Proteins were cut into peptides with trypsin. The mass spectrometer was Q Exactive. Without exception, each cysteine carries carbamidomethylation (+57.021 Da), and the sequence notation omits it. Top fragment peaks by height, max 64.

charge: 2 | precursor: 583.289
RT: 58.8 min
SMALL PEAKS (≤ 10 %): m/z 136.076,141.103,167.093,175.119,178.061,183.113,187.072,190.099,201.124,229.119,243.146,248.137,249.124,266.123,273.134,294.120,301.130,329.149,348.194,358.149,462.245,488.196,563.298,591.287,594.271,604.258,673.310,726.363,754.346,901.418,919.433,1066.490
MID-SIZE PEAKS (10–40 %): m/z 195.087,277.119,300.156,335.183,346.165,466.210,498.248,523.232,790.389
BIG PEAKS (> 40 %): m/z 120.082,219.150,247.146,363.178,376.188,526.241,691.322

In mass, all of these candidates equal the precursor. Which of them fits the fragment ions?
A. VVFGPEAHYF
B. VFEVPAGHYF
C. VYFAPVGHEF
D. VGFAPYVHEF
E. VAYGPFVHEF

B fits best. Ion types: b and y; matched: 3 for A, 11 for B, 1 for C, 1 for D and 1 for E.

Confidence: 99%
Fragment assignments: 219.15: a2; 247.15: b2; 120.08: immonium F; 691.32: y6; 376.19: b3; 363.18: internal PAGH; 526.24: internal PAGHY; 277.12: internal FE; 790.39: y7; 466.21: y3; 195.09: internal GH; 346.17: y6(2+); 523.23: y4; 301.13: internal HY; 201.12: internal EV-CO; 167.09: internal GH-CO; 901.42: y8-H2O; 919.43: y8; 358.15: internal GHY; 594.27: y5; 266.12: internal AGH; 249.12: internal FE-CO; 229.12: internal EV; 329.15: y2; 348.19: a3; 136.08: immonium Y; 273.13: internal HY-CO; 1066.49: y9